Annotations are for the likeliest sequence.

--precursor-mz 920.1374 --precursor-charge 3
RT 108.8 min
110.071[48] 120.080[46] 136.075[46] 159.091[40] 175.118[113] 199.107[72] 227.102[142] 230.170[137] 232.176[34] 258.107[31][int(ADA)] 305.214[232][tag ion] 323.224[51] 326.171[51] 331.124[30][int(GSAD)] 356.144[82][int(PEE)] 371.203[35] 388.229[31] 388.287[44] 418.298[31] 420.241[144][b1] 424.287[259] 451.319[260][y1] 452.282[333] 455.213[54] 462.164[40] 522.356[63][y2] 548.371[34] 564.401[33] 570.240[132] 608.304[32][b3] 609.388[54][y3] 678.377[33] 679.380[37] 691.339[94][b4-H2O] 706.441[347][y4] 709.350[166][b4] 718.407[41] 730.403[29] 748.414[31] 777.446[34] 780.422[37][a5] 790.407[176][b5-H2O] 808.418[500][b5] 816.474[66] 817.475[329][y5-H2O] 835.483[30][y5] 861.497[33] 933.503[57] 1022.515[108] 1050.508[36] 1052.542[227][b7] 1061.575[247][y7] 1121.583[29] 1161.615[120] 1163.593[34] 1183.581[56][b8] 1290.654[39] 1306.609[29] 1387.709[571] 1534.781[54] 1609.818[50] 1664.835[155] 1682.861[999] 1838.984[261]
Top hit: [+304.2071]-N[+0.9840]GMTVLMMGSADALPEEPSAK[+304.2071] [confident]
Molecular formula: C105[13C]14H198N24[15N]4O39S3 | Precursor error: +0.7 ppm | Intensity explained: 40% | Bond coverage: 12 of 20 | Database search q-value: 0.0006 | Source protein: Ubiquitin carboxyl-terminal hydrolase 14 (Usp14, Q9JMA1) | Residues the ladder does not order: G2-M3, L6-M7, G9-L14, P15-E16

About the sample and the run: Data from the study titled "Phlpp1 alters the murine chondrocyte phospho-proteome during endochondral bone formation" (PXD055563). Sample source (organism): Mus musculus. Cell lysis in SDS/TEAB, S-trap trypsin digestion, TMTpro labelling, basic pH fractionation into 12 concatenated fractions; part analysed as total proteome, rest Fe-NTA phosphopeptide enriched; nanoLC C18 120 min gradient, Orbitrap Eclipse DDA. Conditions of this sample: material: chondrocytes; extract: total protein (unenriched); fraction: 02. Enzyme: trypsin.